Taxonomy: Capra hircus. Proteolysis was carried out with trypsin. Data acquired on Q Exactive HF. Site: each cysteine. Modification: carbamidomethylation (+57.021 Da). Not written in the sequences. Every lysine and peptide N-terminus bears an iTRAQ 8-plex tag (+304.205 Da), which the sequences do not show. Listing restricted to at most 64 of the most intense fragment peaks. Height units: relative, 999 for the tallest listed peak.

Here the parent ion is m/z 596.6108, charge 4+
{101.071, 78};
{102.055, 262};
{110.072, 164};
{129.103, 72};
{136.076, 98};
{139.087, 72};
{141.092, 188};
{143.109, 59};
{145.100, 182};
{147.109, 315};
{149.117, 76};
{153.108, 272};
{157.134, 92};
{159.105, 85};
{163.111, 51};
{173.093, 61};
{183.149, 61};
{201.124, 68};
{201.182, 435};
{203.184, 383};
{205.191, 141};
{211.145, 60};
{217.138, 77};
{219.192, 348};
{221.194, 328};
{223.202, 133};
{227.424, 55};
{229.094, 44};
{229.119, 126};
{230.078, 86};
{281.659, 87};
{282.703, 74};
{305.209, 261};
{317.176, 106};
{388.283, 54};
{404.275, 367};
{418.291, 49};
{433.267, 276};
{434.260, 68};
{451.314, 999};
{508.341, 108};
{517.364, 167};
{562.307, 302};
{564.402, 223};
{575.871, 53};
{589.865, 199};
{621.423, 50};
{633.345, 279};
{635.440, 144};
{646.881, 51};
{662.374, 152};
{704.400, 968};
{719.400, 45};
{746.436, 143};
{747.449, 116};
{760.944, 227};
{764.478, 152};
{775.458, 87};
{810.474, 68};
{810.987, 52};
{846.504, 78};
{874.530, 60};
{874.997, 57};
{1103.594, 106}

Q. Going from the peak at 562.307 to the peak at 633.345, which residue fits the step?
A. Between the peaks lies a gap of 71.038, matching alanine (A), for which the residue mass is 71.037.

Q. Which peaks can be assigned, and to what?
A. [(451.31, "y1"), (564.40, "y2"), (282.70, "y2++"), (635.44, "y3"), (764.48, "y4"), (433.27, "b1"), (562.31, "b2"), (633.35, "b3"), (746.44, "b4"), (589.87, "b5++"), (646.88, "b6++"), (704.40, "b7++"), (760.94, "b8++"), (810.47, "b9++"), (875.00, "b10++"), (747.45, "y4-NH3"), (846.50, "y5-NH3"), (810.99, "y9-NH3++"), (662.37, "internal KND"), (775.46, "internal LKND"), (101.07, "imm. Q"), (102.06, "imm. E"), (305.21, "intact tag")]

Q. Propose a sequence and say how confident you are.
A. QEALKNDLVEALK (near certain, 99%)

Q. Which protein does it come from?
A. F-actin-capping protein subunit beta (A0A8C2Y0Z4), residues 255 to 267.

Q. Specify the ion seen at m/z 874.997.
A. You are looking at b10++ at m/z 874.997, which corresponds to the first 10 residues (QEALKNDLVE), charge 2+.

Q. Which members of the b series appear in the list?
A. b1, b2, b3, b4, b5, b6, b7, b8, b9 and b10.